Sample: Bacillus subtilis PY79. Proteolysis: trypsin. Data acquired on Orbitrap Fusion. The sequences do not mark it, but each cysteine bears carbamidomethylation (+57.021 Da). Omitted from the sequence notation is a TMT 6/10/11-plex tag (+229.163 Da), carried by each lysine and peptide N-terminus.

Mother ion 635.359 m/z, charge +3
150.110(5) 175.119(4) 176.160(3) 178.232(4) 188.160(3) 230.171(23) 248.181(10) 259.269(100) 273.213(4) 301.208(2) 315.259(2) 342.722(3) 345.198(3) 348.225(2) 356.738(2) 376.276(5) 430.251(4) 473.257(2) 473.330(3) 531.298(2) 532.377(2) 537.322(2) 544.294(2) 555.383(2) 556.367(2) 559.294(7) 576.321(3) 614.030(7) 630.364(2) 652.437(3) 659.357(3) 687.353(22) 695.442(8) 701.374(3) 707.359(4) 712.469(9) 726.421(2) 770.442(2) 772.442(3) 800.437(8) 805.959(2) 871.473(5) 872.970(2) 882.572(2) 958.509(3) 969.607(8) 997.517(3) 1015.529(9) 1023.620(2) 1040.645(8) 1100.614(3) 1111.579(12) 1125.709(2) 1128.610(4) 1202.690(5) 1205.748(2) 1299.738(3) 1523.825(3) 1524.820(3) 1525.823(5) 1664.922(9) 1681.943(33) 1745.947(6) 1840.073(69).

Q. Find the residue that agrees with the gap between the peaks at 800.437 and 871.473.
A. The spacing of 71.036 matches alanine (A), whose residue mass is 71.037.

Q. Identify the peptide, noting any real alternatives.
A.
- AEEQIASGIPM[Oxidation]KR, probability 0.99

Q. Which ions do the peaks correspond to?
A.
- 175.12: y1
- 230.17: tag ion
- 273.21: a1
- 301.21: b1
- 430.25: b2
- 531.30: a3
- 532.38: y2
- 559.29: b3
- 614.03: prec-CH4SO^3+
- 659.36: a4
- 687.35: b4
- 712.47: y4-CH4SO
- 772.44: a5
- 800.44: b5
- 871.47: b6
- 882.57: y6-CH4SO
- 958.51: b7
- 969.61: y7-CH4SO
- 997.52: b8-H2O
- 1015.53: b8
- 1040.65: y8-CH4SO
- 1100.61: a9
- 1111.58: b9-NH3
- 1128.61: b9

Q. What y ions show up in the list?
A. y1 and y2.